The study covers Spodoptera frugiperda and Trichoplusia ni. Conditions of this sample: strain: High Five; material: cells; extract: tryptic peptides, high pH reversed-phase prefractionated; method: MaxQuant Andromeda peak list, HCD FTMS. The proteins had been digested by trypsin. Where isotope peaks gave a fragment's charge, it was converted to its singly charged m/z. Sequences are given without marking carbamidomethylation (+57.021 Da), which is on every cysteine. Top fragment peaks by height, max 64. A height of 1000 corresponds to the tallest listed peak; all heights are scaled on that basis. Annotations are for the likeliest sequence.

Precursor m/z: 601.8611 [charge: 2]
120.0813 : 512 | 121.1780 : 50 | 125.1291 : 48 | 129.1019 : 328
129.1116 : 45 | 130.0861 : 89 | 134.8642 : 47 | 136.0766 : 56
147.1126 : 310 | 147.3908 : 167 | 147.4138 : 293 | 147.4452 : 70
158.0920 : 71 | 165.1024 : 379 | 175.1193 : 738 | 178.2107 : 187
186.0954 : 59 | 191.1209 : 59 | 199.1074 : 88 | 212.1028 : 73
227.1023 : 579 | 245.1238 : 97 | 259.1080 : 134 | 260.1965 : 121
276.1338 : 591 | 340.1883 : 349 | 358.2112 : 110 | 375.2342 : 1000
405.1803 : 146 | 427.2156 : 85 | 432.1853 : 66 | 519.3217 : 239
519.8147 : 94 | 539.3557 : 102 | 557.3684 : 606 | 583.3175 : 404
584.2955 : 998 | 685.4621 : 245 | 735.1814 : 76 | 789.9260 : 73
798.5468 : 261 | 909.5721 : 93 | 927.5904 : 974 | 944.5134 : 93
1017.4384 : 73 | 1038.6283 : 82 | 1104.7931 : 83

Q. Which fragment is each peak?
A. 120.0813 [immonium F], 129.1019 [y1-H2O], 130.0861 [y1-NH3], 147.1126 [y1], 259.1080 [b2-NH3], 260.1965 [y2], 276.1338 [b2], 405.1803 [b3], 519.3217 [y9-H2O²⁺], 519.8147 [y9-NH3²⁺], 539.3557 [y5-H2O], 557.3684 [y5], 685.4621 [y6], 798.5468 [y7], 909.5721 [y8-H2O], 927.5904 [y8], 1038.6283 [y9-NH3]

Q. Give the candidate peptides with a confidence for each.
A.
1) FQELKPSILK, 99%

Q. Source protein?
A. SFRICE_015692 (SFRICE_015692, A0A2H1X0X6, Spodoptera frugiperda), residues 95 to 104 (other genes whose proteins hold it: 2).